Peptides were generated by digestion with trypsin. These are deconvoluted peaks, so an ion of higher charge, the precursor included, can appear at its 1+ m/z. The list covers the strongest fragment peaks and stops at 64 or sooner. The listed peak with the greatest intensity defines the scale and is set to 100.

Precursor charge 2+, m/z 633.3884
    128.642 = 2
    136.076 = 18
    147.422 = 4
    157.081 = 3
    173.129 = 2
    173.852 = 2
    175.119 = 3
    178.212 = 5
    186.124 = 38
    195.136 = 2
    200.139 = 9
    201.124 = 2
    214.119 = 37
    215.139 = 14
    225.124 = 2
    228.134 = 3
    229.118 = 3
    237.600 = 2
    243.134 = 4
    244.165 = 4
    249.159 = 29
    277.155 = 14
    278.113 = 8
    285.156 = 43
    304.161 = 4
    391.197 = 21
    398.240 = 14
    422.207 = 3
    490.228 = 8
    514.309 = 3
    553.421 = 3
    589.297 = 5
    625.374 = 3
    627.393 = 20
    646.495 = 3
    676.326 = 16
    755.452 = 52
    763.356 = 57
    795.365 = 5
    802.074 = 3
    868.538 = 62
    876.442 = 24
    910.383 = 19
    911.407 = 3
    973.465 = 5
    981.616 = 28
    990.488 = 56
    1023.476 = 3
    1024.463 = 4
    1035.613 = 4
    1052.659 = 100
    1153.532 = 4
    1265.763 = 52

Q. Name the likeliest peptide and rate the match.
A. NVALIQLNRPK
Assignment confidence: firm

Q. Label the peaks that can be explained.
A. 186.124 is a2 | 200.139 is LN-CO internal | 214.119 is b2 | 228.134 is LN internal | 244.165 is y2 | 285.156 is b3 | 398.240 is b4 | 514.309 is y4 | 627.393 is y5 | 755.452 is y6 | 868.538 is y7 | 981.616 is y8 | 1052.659 is y9 | 1265.763 is precursor

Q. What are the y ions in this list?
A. y2, y4, y5, y6, y7, y8 and y9.

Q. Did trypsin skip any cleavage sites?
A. None.

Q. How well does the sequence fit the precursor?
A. Calculation gives m/z 633.3881, hence an error of +0.5 ppm.

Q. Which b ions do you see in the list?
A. b2, b3 and b4.